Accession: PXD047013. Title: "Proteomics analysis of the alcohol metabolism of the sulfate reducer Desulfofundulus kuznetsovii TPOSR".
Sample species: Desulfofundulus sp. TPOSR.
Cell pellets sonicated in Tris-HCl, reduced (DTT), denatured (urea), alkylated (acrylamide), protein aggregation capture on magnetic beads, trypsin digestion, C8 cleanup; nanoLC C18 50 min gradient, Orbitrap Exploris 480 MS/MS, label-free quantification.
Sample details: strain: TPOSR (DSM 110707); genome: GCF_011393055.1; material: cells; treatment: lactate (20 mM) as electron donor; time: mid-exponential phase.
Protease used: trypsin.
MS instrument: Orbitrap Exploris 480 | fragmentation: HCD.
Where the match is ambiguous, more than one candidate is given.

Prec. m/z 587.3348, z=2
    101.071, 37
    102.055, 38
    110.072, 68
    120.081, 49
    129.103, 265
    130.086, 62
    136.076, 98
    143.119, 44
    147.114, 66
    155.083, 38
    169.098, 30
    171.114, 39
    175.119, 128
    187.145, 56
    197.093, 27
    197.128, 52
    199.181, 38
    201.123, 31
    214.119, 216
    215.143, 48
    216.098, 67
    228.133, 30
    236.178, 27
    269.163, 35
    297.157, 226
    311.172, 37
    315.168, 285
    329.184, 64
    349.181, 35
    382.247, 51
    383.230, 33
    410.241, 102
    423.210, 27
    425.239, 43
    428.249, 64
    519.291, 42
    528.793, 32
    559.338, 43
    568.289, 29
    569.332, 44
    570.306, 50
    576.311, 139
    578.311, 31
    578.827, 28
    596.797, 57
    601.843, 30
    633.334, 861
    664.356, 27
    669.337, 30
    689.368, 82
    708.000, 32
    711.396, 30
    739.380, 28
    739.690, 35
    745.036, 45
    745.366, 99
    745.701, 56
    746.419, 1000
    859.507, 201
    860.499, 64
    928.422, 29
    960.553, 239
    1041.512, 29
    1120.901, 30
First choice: VNTILGGGISSR
Reliability: 99%
Mass error: +3.2 ppm
Cleavages seen: 8 of 11
Termini: one end was not made by the enzyme
Order not fixed by the main ion series: V1-N2, G8-I9
Marked peaks: 143.119 (int(LG-CO)); 171.114 (int(LG)); 175.119 (y1); 197.093 (b2-NH3); 201.123 (int(IS)); 214.119 (b2); 216.098 (int(NT)); 228.133 (int(LGG)); 297.157 (b3-H2O); 311.172 (int(NTI-H2O)); 315.168 (b3); 329.184 (int(NTI)); 349.181 (y3); 410.241 (b4-H2O); 428.249 (b4); 519.291 (y5); 528.793 (y11-H2O 2+); 576.311 (y6); 578.827 (parent-NH3 2+); 633.334 (y7); 746.419 (y8); 859.507 (y9); 960.553 (y10)